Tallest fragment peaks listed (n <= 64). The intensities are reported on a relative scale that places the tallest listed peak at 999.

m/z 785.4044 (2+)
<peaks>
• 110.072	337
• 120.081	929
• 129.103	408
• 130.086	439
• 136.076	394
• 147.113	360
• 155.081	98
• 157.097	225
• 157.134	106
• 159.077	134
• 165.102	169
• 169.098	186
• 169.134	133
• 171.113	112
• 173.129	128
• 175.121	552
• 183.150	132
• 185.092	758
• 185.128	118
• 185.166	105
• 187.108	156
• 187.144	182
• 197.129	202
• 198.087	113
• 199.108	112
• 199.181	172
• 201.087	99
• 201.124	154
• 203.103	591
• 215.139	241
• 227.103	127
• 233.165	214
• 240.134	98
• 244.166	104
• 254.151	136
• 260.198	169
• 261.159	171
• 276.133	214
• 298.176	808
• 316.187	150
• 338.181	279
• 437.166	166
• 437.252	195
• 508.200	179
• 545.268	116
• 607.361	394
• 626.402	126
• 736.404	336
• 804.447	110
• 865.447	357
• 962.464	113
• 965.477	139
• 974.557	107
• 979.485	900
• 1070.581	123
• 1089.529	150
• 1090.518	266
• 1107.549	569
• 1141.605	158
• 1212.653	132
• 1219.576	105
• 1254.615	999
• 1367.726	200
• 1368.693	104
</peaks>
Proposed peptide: TTIFQNEEGLVYR (prob. 0.99)
Modified residues: none; Chemical formula: C70H108N18O23; Calculated mass: 1568.7835 Da; Share of listed intensity explained: 62%; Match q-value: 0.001; Taxon: Caenorhabditis elegans; Residues whose order the peaks leave open: G9-L10
Peak identities: {"1254.62": "y10", "120.08": "imm. F", "979.49": "y8", "298.18": "b3-18", "185.09": "b2-18", "203.10": "b2", "1107.55": "y9", "175.12": "y1", "136.08": "imm. Y", "607.36": "y5", "865.45": "y7", "736.40": "y6", "338.18": "y2", "1090.52": "y9-17", "215.14": "int. TI", "276.13": "int. FQ", "233.17": "int. IF-28", "197.13": "int. TI-18", "437.25": "y3", "187.14": "int. TI-28", "261.16": "int. IF", "1089.53": "y9-18", "316.19": "b3", "545.27": "y9-18^2", "962.46": "y8-17", "171.11": "int. GL"}

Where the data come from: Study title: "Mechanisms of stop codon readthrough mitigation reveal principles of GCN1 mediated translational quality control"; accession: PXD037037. Species listed for the study: Caenorhabditis elegans and Homo sapiens. Proteolytic enzyme: trypsin. The spectra come from Q Exactive HF, and fragmentation was by HCD.